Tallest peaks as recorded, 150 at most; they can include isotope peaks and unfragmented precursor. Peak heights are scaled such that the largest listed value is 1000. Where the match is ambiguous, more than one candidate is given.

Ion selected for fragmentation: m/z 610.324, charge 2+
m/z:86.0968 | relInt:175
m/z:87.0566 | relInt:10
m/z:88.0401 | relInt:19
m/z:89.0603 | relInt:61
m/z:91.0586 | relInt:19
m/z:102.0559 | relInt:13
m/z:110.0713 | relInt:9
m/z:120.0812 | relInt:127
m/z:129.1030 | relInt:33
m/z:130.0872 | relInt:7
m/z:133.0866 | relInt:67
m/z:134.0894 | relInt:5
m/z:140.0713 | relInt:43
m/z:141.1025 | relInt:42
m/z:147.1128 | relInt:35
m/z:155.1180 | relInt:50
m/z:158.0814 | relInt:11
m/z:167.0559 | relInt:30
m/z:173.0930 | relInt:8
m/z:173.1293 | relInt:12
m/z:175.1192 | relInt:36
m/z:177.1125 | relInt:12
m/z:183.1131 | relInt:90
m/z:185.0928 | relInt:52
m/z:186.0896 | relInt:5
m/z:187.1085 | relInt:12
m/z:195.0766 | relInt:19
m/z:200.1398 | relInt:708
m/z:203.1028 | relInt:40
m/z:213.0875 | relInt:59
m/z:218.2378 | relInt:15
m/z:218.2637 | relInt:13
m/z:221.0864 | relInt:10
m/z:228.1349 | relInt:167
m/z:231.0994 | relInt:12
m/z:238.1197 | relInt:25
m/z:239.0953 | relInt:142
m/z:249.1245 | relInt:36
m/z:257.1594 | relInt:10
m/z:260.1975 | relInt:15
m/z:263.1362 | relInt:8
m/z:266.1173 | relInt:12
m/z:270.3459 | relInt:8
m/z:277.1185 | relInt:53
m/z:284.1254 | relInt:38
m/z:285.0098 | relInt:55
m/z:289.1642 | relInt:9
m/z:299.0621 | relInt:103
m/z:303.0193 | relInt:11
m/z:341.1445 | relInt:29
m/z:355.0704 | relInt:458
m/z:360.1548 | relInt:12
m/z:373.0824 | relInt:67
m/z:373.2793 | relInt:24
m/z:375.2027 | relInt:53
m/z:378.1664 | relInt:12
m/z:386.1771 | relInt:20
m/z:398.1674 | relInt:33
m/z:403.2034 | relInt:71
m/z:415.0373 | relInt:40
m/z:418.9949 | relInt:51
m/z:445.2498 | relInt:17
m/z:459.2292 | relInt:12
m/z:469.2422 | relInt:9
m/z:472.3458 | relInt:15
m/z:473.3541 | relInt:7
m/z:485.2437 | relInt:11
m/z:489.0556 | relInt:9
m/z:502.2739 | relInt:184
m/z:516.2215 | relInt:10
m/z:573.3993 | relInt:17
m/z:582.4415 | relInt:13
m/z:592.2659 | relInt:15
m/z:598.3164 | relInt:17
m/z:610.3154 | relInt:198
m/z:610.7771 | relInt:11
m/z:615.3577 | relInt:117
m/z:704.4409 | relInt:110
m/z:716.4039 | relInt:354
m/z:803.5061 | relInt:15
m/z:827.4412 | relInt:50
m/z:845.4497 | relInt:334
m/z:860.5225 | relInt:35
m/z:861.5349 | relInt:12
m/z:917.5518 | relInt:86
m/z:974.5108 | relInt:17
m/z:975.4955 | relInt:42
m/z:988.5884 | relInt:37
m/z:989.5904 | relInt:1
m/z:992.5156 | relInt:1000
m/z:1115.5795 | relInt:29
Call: NIFETIVNNR
Confidence: 0.99
Modifications: none; Molecular formula: C53H86N16O17; Calculated monoisotopic mass: 1218.6357 Da; Bonds covered: 8 of 9; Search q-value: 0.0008; Protein: Guanine nucleotide-binding protein subunit alpha-13 (GNA13, Q14344); Protein positions: 270-279
Fragment matches:
992.5156 → y8
200.1398 → a2
716.4039 → y6
845.4497 → y7
502.2739 → y4
86.0968 → immonium L/I
228.1349 → b2
120.0812 → immonium F
615.3577 → y5
403.2034 → y3
213.0875 → internal ET-H2O
375.2027 → b3
277.1185 → internal FE
827.4412 → y7-H2O
975.4955 → y8-NH3
203.1028 → internal ET-CO
175.1192 → y1
249.1245 → internal FE-CO
386.1771 → y3-NH3
974.5108 → y8-H2O
102.0559 → immonium E
378.1664 → internal FET
231.0994 → internal ET
360.1548 → internal FET-H2O
485.2437 → y4-NH3
87.0566 → a1
289.1642 → y2

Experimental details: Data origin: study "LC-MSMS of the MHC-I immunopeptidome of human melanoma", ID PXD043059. Sample organism: Homo sapiens. Recorded for this sample: extract: MHC class I immunoprecipitated peptides. Digestion protocol: none (no protease). These spectra were measured on orbitrap.